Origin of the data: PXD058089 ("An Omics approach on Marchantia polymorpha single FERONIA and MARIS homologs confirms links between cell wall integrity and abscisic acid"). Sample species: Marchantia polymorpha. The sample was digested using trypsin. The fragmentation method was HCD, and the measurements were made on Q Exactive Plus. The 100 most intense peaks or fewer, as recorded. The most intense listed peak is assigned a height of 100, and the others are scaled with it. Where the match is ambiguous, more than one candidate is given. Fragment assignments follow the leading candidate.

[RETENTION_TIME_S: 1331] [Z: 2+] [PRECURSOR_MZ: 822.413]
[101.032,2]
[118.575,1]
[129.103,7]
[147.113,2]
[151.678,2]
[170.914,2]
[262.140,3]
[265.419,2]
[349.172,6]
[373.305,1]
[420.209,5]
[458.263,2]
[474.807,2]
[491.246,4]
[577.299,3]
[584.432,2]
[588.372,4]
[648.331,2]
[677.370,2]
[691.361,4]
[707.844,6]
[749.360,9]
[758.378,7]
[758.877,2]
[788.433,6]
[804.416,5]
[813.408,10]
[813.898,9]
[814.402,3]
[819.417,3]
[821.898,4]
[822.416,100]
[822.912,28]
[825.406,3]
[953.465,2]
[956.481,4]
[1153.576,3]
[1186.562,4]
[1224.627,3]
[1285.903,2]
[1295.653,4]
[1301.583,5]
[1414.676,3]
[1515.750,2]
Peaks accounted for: 147.113 y1 | 262.140 y2 | 349.172 y3 | 420.209 y4 | 491.246 y5 | 691.361 y7 | 819.417 y8 | 956.481 y9 | 1186.562 y11 | 1301.583 y12 | 1414.676 y13 | 707.844 y13^2+ | 1515.750 y14 | 758.378 y14^2+ | 458.263 b4 | 825.406 b7 | 953.465 b8 | 1153.576 b10 | 577.299 b10^2+ | 1224.627 b11 | 1295.653 b12 | 648.331 b12^2+ | 749.360 b14^2+ | 129.103 y1-H2O | 813.408 parent-H2O^2+ | 813.898 parent-NH3^2+ | 822.416 parent^2+ | 758.877 y14^2+ 13C | 814.402 parent-NH3^2+ 13C | 822.912 parent^2+ 13C
First choice: KTIDETHQSLAASDK
ID confidence: very high, 99%
Modifications: none | Calculated mass: 1642.8162 Da | Explained intensity: 87% | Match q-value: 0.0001 | Protein: Methyltransferase (AXG93_3791s1070, A0A176WNM5) | Protein's organism: Marchantia polymorpha | Measured neutral mass: 1642.811 Da | Stretches of unproven order: E5-T6, S9-L10